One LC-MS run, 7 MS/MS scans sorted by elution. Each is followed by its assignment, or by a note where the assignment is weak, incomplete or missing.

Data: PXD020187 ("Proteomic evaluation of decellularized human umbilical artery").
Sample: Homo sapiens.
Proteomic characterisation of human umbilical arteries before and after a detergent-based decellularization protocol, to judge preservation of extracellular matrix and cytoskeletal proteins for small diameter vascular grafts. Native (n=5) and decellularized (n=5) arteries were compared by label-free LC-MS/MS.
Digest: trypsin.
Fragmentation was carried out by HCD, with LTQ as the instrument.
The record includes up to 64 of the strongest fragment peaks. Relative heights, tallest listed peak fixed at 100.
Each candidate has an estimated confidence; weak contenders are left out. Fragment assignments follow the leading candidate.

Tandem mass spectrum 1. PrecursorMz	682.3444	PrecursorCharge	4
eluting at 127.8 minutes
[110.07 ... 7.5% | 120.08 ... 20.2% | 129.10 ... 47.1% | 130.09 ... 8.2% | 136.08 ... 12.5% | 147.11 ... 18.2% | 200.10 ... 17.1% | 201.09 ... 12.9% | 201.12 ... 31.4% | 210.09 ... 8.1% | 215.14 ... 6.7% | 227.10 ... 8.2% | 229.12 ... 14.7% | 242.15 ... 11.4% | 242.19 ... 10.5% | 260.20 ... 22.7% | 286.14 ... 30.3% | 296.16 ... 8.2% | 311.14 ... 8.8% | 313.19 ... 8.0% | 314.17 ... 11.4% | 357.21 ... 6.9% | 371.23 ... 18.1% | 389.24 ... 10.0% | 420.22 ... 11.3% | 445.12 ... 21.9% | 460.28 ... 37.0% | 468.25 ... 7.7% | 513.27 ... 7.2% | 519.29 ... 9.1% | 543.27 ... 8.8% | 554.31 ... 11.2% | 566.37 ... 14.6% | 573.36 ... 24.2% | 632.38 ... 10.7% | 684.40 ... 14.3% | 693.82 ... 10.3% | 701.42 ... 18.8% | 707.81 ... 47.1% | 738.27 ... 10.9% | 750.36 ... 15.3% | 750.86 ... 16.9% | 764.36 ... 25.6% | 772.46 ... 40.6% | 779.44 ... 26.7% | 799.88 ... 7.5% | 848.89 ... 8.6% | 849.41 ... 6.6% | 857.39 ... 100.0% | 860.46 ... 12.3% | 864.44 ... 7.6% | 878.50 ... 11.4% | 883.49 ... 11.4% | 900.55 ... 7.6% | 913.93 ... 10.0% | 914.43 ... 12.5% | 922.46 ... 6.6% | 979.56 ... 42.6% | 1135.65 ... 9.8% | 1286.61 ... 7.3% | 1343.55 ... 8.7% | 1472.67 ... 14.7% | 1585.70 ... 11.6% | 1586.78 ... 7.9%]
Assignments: 147.11 y(1), 260.20 y(2), 389.24 y(3), 460.28 y(4), 573.36 y(5), 701.42 y(6), 772.46 y(7), 242.19 b(2), 371.23 b(3), 543.27 b(5), 707.81 b(12)^2+, 764.36 b(13)^2+, 799.88 b(14)^2+, 857.39 b(15)^2+, 913.93 b(16)^2+, 129.10 y(1)-18, 130.09 y(1)-17, 684.40 y(6)-17, 883.49 y(8)-17, 848.89 b(15)-17^2+, 200.10 QA internal, 201.09 AE internal, 201.12 DL-28 internal, 229.12 DL internal, 242.15 QI internal, 296.16 IAE-18 internal, 313.19 QIA internal, 314.17 IAE internal, 110.07 Imm-H, 120.08 Imm-F, 914.43 b(16)^2+ 13C
Interpretation: KLEGDASDFH(+57.02)EQIADLQAQIAELK (prob. 0.55); KLEGDASDFHE(+57.02)QIADLQAQIAELK (prob. 0.10); KLEGDASD(+57.02)FHEQIADLQAQIAELK (prob. 0.05); none of these (prob. 0.30)
These differ only in where the modification sits.

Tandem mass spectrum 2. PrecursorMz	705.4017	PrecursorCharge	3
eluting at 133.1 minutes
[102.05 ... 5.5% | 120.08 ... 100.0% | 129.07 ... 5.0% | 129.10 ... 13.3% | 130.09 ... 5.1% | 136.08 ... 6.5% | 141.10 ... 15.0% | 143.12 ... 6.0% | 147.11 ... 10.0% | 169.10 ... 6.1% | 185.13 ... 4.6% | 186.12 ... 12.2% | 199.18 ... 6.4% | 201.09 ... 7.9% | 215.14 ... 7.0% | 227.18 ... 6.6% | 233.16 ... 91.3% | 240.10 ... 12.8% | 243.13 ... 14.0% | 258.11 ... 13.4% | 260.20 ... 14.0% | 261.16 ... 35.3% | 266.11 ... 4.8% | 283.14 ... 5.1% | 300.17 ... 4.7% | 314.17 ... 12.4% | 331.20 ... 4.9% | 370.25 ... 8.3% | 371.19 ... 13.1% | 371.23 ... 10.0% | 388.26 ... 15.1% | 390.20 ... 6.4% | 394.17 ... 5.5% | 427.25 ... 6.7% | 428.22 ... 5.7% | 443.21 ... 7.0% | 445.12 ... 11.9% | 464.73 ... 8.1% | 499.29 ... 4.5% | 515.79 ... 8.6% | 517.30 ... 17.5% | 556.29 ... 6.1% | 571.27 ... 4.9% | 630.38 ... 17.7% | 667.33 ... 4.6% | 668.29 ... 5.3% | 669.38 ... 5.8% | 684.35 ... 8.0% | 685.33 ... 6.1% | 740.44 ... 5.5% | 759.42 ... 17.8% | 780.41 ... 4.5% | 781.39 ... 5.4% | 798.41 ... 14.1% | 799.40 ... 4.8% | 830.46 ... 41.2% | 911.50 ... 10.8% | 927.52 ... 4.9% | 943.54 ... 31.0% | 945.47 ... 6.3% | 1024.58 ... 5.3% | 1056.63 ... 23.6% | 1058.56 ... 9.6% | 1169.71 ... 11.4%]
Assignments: 147.11 y(1), 260.20 y(2), 388.26 y(3), 517.30 y(4), 630.38 y(5), 759.42 y(6), 830.46 y(7), 943.54 y(8), 1056.63 y(9), 1169.71 y(10), 927.52 y(15)^2+, 261.16 b(2), 390.20 b(3), 1058.56 b(8), 129.10 y(1)-18, 130.09 y(1)-17, 370.25 y(3)-18, 371.23 y(3)-17, 464.73 b(7)-17^2+, 669.38 b(11)-18^2+, 233.16 a(2), 185.13 LA internal, 199.18 IL-28 internal, 201.09 AE internal, 215.14 LE-28 internal, 227.18 IL internal, 240.10 EQ-18 internal, 243.13 LE internal, 258.11 EQ internal, 300.17 NK(+57.02) internal, 314.17 LAE internal, 371.19 LEQ internal, 427.25 LLAE internal, 443.21 AELE internal, 102.05 Imm-E, 120.08 Imm-F
Interpretation: FLEQQNK(+57.02)ILLAELEQLK (prob. 0.70); none of these (prob. 0.30)

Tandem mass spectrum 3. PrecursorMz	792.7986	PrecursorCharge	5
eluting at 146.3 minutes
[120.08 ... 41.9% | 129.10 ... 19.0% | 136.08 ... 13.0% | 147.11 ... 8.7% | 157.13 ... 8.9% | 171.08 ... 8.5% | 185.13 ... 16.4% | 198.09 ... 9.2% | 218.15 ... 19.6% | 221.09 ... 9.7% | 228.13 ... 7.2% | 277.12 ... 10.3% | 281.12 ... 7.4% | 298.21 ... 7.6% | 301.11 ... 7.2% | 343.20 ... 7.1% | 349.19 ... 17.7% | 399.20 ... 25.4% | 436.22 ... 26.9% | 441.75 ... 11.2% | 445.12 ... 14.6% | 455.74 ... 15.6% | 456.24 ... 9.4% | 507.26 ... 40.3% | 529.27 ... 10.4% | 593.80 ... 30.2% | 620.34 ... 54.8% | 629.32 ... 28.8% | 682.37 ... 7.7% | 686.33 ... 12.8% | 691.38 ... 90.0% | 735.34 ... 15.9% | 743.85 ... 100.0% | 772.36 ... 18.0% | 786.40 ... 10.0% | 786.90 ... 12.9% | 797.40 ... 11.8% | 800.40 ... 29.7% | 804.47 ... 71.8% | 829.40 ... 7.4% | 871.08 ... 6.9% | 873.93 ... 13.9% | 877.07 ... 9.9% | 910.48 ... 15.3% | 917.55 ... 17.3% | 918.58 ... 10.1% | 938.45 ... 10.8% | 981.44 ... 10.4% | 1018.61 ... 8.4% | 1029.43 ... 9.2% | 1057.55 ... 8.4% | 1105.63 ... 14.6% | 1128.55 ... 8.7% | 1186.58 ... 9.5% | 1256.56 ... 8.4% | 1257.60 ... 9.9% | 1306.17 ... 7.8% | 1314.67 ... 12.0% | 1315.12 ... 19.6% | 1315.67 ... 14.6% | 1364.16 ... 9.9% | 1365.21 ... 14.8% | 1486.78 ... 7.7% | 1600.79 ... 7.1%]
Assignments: none
Interpretation: unassigned

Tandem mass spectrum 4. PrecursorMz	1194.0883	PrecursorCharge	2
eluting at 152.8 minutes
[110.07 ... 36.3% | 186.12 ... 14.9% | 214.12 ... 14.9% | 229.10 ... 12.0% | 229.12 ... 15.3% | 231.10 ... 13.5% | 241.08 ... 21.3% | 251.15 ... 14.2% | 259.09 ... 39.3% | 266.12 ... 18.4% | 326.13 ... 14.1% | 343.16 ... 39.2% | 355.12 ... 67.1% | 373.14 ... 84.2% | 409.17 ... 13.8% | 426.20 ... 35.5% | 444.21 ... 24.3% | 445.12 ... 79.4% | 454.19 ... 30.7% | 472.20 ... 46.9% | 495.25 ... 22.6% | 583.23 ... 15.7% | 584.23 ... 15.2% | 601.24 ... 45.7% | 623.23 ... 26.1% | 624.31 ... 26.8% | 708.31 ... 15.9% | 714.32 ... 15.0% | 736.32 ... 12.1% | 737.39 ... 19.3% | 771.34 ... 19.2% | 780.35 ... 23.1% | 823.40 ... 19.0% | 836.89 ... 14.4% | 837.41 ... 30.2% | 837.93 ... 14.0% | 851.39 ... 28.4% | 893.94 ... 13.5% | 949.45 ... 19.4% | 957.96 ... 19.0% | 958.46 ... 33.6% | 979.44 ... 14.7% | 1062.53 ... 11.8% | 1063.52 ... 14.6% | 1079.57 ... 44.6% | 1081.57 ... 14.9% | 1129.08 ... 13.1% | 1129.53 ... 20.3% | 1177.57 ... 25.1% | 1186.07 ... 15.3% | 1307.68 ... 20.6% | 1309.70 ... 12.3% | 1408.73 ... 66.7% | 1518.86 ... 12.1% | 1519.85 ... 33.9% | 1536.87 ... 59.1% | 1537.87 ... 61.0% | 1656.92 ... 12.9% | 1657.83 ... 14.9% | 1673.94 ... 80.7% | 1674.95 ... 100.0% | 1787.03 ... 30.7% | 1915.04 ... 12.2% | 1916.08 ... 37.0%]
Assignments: none
Interpretation: unidentified

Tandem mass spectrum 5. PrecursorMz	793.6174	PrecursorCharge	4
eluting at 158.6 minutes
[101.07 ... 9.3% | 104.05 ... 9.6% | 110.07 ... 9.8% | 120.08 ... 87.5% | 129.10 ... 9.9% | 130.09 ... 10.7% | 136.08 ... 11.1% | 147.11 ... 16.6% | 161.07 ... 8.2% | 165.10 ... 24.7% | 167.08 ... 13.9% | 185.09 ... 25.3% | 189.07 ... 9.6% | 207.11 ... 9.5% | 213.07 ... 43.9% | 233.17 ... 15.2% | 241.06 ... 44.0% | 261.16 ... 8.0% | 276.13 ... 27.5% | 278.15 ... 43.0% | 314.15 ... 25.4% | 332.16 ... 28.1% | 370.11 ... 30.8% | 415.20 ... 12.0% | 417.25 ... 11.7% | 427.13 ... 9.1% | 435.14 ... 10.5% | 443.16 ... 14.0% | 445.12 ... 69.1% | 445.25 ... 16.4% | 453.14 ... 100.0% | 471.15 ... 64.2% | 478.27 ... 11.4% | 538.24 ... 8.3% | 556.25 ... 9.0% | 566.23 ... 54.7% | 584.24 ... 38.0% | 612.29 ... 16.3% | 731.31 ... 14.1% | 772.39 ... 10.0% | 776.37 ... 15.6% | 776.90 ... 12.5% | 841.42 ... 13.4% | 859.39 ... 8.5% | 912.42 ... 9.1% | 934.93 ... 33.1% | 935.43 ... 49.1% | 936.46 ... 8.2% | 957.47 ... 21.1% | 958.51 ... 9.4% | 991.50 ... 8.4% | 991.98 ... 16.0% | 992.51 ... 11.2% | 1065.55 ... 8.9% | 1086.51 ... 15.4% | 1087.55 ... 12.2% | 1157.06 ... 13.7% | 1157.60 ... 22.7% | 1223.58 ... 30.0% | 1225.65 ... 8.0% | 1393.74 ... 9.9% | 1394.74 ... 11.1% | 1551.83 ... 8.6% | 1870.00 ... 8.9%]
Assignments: 147.11 y(1), 278.15 y(2), 478.27 y(4), 957.47 y(8), 1086.51 y(9), 1223.58 y(10), 612.29 y(10)^2+, 776.37 y(14)^2+, 934.93 y(17)^2+, 1157.06 y(21)^2+, 241.06 b(2), 370.11 b(3), 471.15 b(4), 584.24 b(5), 731.31 b(6), 129.10 y(1)-18, 130.09 y(1)-17, 453.14 b(4)-18, 566.23 b(5)-18, 213.07 a(2), 443.16 a(4), 161.07 GM-28 internal, 167.08 PS-18 internal, 185.09 PS internal, 189.07 GM internal, 233.17 LF-28 internal, 261.16 LF internal, 276.13 FQ internal, 314.15 PSF-18 internal, 332.16 PSF internal, 445.25 PSFI internal, 101.07 Imm-Q, 104.05 Imm-M, 110.07 Imm-H, 120.08 Imm-F, 136.08 Imm-Y, 935.43 y(17)^2+ 13C
Interpretation: C(+39.99)PETLFQPSFIGMESAGIHETTYNSIMK (prob. 0.75); none of these (prob. 0.25)

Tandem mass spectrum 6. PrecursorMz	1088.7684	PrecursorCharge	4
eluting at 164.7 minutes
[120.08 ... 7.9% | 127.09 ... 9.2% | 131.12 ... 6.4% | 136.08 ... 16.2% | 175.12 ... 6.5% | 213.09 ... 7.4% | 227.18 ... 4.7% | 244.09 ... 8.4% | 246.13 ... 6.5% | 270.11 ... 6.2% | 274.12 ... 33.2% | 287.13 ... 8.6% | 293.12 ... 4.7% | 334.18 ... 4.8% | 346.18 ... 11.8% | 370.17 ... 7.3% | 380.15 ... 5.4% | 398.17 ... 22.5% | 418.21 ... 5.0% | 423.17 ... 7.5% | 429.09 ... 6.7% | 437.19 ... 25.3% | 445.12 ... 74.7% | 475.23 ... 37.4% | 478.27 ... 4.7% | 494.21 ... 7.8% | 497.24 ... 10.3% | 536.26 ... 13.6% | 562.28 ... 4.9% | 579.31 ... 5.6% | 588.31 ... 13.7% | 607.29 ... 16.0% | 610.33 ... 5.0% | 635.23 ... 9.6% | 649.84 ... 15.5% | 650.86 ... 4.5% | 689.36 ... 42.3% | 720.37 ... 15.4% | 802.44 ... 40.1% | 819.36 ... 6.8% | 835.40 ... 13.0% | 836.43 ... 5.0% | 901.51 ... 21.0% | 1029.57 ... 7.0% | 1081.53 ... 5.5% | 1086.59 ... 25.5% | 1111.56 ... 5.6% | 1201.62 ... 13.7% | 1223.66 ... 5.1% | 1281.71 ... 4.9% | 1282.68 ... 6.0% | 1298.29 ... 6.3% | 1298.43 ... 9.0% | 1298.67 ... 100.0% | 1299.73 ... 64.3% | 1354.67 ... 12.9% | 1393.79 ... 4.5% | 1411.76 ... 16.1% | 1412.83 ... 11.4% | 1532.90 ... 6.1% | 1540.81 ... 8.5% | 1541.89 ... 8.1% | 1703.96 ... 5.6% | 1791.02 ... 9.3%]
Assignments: 175.12 y(1), 418.21 y(3), 475.23 y(4), 588.31 y(5), 689.36 y(6), 802.44 y(7), 901.51 y(8), 1029.57 y(9), 1086.59 y(10), 1201.62 y(11), 1298.67 y(12), 649.84 y(12)^2+, 1411.76 y(13), 1540.81 y(14), 274.12 b(2), 437.19 b(3), 536.26 b(4), 607.29 b(5), 720.37 b(6), 835.40 b(7), 287.13 y(2)-17, 246.13 a(2), 213.09 PD internal, 244.09 NE internal, 270.11 PDG internal, 293.12 YE internal, 334.18 YVA internal, 398.17 PDGQ internal, 423.17 C(+57.02)YV internal, 494.21 C(+57.02)YVA internal, 497.24 PDGQV internal, 120.08 Imm-F, 136.08 Imm-Y
Interpretation: LC(+57.02)YVALDFEQ(+0.98)EMATVASSSSLEKSYELPDGQVITIGNER via the M+1 peak (prob. 0.55); LC(+57.02)YVALDFEQEMATVASSSSLEKSYELPDGQVITIGNER via the M+2 peak (prob. 0.35)
Either deamidation, or the instrument picked a heavier isotope.

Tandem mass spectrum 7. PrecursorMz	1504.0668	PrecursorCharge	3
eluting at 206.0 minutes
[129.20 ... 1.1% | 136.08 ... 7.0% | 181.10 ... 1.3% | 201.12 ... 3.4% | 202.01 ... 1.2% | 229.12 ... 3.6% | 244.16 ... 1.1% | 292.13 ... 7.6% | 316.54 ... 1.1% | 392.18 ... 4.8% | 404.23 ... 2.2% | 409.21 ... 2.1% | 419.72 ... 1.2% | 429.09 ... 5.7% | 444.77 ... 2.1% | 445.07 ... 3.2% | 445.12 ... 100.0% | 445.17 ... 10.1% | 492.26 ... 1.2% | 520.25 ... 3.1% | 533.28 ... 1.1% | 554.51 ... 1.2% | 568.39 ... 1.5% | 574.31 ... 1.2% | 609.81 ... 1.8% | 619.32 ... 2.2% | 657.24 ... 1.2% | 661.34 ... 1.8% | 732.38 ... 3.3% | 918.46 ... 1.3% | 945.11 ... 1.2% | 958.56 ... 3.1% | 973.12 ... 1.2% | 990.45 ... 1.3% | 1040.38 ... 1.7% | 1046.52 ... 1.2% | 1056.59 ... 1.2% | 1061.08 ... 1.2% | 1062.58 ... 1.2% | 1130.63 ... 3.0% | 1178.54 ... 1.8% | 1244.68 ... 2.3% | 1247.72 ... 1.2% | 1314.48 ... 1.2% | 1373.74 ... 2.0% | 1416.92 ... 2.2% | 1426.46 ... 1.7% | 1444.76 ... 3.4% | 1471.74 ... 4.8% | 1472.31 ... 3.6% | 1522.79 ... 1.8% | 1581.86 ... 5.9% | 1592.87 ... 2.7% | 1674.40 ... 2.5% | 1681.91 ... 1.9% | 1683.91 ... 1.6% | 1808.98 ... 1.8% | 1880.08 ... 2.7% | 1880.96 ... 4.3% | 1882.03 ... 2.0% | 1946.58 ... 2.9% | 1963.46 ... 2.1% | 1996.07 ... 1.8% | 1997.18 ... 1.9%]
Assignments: 404.23 y(3), 533.28 y(4), 661.34 y(5), 732.38 y(6), 958.56 y(8), 1471.74 y(27)^2+, 229.12 b(2), 520.25 b(4), 619.32 b(5), 201.12 a(2), 492.26 a(4), 136.08 Imm-Y
Interpretation: DLYQVSNTELYEIFTC(+57.02)LGELGAIAQVHAEN(+0.98)GDIIAQEQTR (prob. 0.50); none of these (prob. 0.50)